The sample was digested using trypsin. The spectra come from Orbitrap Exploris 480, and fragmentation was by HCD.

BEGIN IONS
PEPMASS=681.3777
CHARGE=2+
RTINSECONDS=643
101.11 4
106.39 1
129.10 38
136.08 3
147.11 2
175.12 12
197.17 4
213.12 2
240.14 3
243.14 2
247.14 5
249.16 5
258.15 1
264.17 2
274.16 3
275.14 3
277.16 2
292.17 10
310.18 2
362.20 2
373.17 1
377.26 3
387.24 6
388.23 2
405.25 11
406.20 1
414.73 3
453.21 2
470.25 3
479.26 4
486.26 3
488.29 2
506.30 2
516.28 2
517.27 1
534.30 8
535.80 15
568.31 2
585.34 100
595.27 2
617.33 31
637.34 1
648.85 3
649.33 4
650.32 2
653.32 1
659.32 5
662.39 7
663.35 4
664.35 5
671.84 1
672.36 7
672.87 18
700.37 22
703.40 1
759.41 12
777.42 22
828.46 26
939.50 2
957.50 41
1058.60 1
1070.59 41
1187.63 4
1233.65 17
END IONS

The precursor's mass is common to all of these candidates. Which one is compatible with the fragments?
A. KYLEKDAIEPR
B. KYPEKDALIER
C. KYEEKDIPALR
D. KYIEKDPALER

D (KYIEKDPALER).

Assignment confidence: 0.99
Peak identities: 101.11 = a1 | 136.08 = imm(Y) | 175.12 = y1 | 240.14 = internal EK-18 | 243.14 = internal IE | 249.16 = internal YI-28 | 258.15 = internal EK | 264.17 = a2 | 274.16 = b2-18 | 275.14 = b2-17 | 277.16 = internal YI | 292.17 = b2 | 373.17 = internal EKD | 377.26 = a3 | 387.24 = b3-18 | 405.25 = b3 | 406.20 = internal YIE | 414.73 = y7^2 | 470.25 = y8-18^2 | 479.26 = y8^2 | 486.26 = internal IEKD | 488.29 = y4 | 506.30 = a4 | 516.28 = b4-18 | 517.27 = b4-17 | 534.30 = b4 | 535.80 = y9^2 | 568.31 = y5-17 | 585.34 = y5 | 617.33 = y10^2 | 662.39 = b5 | 672.87 = p-17^2 | 700.37 = y6 | 759.41 = b6-18 | 777.42 = b6 | 828.46 = y7 | 939.50 = y8-18 | 957.50 = y8 | 1058.60 = b9 | 1070.59 = y9 | 1187.63 = b10 | 1233.65 = y10